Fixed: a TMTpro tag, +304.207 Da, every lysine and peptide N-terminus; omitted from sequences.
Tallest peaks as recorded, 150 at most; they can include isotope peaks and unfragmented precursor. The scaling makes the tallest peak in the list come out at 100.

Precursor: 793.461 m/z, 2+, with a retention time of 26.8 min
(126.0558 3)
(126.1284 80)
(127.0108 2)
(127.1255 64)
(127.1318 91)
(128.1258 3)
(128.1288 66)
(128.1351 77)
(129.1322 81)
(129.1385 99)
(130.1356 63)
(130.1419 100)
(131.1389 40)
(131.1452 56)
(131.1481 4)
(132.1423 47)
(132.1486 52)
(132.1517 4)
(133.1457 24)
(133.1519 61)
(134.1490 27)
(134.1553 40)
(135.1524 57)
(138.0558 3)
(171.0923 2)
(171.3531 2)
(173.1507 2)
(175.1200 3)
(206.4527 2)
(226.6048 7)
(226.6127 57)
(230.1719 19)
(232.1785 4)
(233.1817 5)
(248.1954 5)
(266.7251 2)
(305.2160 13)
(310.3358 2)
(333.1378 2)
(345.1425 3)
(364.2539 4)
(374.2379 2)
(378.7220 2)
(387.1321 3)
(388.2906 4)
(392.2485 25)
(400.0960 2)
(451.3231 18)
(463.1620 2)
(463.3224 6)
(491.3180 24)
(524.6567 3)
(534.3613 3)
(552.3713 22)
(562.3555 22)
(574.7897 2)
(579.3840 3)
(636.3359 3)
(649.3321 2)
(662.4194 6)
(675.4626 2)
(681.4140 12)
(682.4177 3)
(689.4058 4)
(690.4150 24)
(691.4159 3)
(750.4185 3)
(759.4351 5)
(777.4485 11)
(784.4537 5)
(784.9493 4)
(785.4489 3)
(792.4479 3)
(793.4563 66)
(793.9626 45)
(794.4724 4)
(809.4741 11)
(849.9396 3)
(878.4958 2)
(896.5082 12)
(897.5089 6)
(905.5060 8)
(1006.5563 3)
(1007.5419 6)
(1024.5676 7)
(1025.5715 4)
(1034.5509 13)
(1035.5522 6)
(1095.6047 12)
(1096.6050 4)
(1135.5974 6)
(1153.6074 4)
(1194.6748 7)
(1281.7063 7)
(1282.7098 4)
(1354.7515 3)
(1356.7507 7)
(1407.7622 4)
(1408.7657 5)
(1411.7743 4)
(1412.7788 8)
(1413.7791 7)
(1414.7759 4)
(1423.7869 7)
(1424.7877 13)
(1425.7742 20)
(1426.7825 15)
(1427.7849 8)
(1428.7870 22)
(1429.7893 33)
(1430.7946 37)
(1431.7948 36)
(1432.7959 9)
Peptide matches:
1) SVAQSQETK	99%
PTMs: only the fixed ones
Calculated monoisotopic mass: 1584.8968 Da
Intensity explained: 79%
Cleavages seen: 8 of 8
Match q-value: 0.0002
Protein: Sorting nexin-25 (Snx25, Q3ZT31)
Precursor neutral mass: 1584.907 Da
Fragment ions:
* 130.1419 = reporter
* 129.1385 = reporter
* 127.1318 = reporter
* 129.1322 = reporter
* 126.1284 = reporter
* 128.1351 = reporter
* 793.4563 = precursor^2+
* 128.1288 = reporter
* 127.1255 = reporter
* 130.1356 = reporter
* 133.1519 = reporter
* 135.1524 = reporter
* 131.1452 = reporter
* 132.1486 = reporter
* 132.1423 = reporter
* 793.9626 = precursor^2+ isotope
* 131.1389 = reporter
* 134.1553 = reporter
* 134.1490 = reporter
* 392.2485 = b1
* 133.1457 = reporter
* 491.3180 = b2
* 690.4150 = b4
* 552.3713 = y2
* 562.3555 = b3
* 451.3231 = y1
* 305.2160 = intact tag
* 1034.5509 = b7
* 896.5082 = y5
* 1095.6047 = y7
* 681.4140 = y3
* 777.4485 = b5
* 809.4741 = y4
* 905.5060 = b6
* 1194.6748 = y8
* 1024.5676 = y6
* 1035.5522 = b7 isotope
* 463.3224 = a2
* 662.4194 = a4
* 1135.5974 = b8
* 1007.5419 = y6-NH3
* 897.5089 = y5 isotope
* 784.4537 = precursor-H2O^2+
* 759.4351 = b5-H2O
* 131.1481 = reporter
* 132.1517 = reporter
* 1025.5715 = y6 isotope
* 784.9493 = precursor-H2O^2+ isotope
* 364.2539 = a1
* 1096.6050 = y7 isotope
* 785.4489 = precursor-H2O^2+ 2nd isotope
* 1006.5563 = y6-H2O
* 691.4159 = b4 isotope
* 128.1258 = reporter
* 534.3613 = a3
* 345.1425 = internal SQE
* 682.4177 = y3 isotope
* 878.4958 = y5-H2O

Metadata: Sample from Mus musculus. Experimental condition: run type: fraction series; material: neocortex; fraction: basic pH fraction 64. Proteins were subjected to digestion with trypsin. Measured on Orbitrap Exploris 480 (HCD).